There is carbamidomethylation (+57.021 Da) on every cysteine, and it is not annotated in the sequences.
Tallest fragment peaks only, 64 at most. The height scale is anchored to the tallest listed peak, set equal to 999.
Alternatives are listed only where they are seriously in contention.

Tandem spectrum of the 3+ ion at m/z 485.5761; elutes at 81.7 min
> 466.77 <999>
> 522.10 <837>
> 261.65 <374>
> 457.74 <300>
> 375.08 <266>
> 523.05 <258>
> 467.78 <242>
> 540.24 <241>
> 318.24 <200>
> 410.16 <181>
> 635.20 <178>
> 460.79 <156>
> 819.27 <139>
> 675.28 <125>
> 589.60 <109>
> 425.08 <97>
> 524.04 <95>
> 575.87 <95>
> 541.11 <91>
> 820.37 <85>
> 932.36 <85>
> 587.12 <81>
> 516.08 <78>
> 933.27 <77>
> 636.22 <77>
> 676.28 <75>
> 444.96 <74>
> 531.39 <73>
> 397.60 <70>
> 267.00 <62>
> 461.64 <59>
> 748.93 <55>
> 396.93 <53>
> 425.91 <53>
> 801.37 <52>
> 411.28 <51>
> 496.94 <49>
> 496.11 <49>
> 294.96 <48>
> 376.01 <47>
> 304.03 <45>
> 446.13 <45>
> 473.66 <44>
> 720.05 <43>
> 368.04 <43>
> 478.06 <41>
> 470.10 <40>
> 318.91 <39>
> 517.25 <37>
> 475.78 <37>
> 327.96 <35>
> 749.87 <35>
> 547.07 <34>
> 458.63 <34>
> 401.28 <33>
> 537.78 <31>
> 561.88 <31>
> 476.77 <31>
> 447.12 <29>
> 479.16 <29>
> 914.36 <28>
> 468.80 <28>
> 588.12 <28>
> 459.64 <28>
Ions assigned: 466.77 -> y8++ | 522.10 -> y4 | 261.65 -> y4++ | 457.74 -> y8-H2O++ | 318.24 -> y5++ | 410.16 -> y7++ | 635.20 -> y5 | 819.27 -> y7 | 425.08 -> y3 | 932.36 -> y8
Matches:
* MEVYLPSLPM[Oxidation]MK: 60%
* MEVYLPSLPMM[Oxidation]K: 30%
* EFWAADVIFAER as its M+1 isotope: 5%
Measured neutral mass: 1453.706 Da

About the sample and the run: Protease for the digest: trypsin. Fragment ions were generated by CID. MS2 resolution: low (0.5 m/z tolerance).